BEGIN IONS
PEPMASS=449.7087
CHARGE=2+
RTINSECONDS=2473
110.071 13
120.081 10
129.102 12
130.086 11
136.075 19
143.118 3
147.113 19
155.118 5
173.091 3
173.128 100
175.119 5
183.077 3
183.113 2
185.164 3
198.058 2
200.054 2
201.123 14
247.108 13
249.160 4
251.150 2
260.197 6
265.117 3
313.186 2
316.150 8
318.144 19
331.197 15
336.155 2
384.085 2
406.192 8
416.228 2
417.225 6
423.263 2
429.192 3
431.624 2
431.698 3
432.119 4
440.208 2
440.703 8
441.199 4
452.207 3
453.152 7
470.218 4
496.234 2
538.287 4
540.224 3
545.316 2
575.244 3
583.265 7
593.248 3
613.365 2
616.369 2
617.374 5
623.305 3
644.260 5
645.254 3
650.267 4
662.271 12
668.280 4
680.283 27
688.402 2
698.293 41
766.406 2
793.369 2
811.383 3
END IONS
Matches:
1) LSDMYNR [40%]
Precursor neutral mass: 897.403 Da
Labelled peaks: a2 (173.13) | y5 (698.29) | y5-H2O (680.28) | imm. Y (136.08) | b2 (201.12) | b3 (316.15) | parent-H2O²⁺ (440.70) | y4 (583.27) | y1 (175.12) | parent-NH3²⁺ (441.20) | b2-H2O (183.11)

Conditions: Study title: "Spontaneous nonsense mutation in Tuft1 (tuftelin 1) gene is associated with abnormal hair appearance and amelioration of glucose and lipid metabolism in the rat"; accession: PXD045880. The origin of the sample is Rattus norvegicus. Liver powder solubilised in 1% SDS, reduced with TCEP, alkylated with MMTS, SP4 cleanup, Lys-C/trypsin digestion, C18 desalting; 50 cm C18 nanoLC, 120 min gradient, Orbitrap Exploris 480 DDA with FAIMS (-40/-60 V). Conditions of this sample: strain: BXH6 recombinant inbred; material: liver; genotype: Tuft1 nonsense mutant. Proteins were proteolysed with trypsin. Which instrument and fragmentation? Orbitrap Exploris 480 and HCD.